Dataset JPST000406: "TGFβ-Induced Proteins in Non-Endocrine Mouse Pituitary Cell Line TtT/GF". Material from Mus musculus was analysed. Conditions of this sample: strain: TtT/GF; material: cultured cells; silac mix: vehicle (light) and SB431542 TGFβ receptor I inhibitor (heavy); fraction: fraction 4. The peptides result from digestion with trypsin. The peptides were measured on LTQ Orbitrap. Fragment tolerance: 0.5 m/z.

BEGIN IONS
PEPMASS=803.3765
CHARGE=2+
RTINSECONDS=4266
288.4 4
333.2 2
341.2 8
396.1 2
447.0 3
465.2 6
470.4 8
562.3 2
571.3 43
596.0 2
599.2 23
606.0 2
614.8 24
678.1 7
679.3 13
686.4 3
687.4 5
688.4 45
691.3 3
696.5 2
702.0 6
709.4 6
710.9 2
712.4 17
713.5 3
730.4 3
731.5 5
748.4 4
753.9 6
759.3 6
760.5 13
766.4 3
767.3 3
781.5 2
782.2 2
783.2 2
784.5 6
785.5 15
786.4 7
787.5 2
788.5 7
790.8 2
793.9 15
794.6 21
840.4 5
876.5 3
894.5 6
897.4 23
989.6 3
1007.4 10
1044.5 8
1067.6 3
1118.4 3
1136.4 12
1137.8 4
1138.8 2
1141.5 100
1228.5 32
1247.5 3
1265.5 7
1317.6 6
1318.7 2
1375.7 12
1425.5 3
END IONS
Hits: {"VMFSPFGQIEEC[+57.0215]R[+6.0201]": "99%"}
Mods: carbamidomethylation on C12 and a heavy SILAC label on R13; Theoretical neutral mass: 1604.7423 Da; Precursor error: -2.4 ppm; Taxon: Mus musculus; Order taken from the database: none
Ions assigned: 1141.5 = y(9) | 688.4 = y(11)^2+ | 571.3 = y(9)^2+ | 1228.5 = y(10) | 614.8 = y(10)^2+ | 599.2 = y(4) | 897.4 = y(7) | 794.6 = p-H2O^2+ | 712.4 = y(5) | 679.3 = y(11)-H2O^2+ | 1136.4 = b(10) | 1375.7 = y(11) | 1007.4 = b(9) | 1044.5 = y(8) | 341.2 = y(2) | 1265.5 = b(11) | 709.4 = b(6) | 465.2 = b(4) | 894.5 = b(8) | 753.9 = y(12)^2+ | 840.4 = y(6) | 748.4 = b(7)-H2O | 1425.5 = b(12) | 989.6 = b(9)-H2O | 713.5 = y(5) isotope | 876.5 = b(8)-H2O | 691.3 = b(6)-H2O | 1118.4 = b(10)-H2O | 1247.5 = b(11)-H2O | 766.4 = b(7) | 562.3 = b(5)